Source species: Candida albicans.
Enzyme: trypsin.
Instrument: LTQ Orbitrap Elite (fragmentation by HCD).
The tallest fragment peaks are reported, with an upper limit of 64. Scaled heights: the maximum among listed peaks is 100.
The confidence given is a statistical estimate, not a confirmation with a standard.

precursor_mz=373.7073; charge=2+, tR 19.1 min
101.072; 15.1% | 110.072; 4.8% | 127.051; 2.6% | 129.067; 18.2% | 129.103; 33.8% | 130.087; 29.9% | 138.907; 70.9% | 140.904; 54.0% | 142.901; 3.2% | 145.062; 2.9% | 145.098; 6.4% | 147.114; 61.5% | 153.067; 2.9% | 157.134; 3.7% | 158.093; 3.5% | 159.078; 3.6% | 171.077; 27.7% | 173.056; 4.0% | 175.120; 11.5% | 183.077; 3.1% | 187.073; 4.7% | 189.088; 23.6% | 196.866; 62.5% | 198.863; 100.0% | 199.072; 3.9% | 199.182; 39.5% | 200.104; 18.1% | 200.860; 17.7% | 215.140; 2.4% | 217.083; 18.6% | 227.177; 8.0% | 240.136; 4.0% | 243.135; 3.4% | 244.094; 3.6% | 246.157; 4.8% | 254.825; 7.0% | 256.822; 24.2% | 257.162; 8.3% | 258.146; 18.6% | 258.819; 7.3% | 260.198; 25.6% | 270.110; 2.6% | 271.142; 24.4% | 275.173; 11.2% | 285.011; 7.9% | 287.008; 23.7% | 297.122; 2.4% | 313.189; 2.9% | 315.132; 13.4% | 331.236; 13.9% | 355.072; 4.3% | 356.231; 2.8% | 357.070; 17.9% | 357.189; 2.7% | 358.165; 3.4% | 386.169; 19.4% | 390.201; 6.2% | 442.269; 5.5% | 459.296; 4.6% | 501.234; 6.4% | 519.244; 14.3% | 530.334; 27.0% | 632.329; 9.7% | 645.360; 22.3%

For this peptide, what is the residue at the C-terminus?
Lysine (K).

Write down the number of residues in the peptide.
Number of residues: 7.

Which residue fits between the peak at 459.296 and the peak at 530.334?
For a gap of 71.038, the match is alanine (A), with residue mass 71.037.

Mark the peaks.
147.114 = y1 +K | 260.198 = y2 +I | 331.236 = y3 +A | 459.296 = y4 +Q | 530.334 = y5 +A | 645.360 = y6 +D | 217.083 = b2 +TD | 129.103 = y1-18 | 130.087 = y1-17 | 442.269 = y4-17 | 199.072 = b2-18 | 270.110 = b3-18 | 189.088 = a2 | 271.142 = int(AQA) | 313.189 = int(QAI) | 315.132 = int(DAQ) | 386.169 = int(DAQA) | 101.072 = Imm-Q

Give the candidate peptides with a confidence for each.
TDAQAIK (confident)

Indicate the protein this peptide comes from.
Small ribosomal subunit protein uS2 (RPS0, O42817), residues 128 to 134.

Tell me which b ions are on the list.
b2.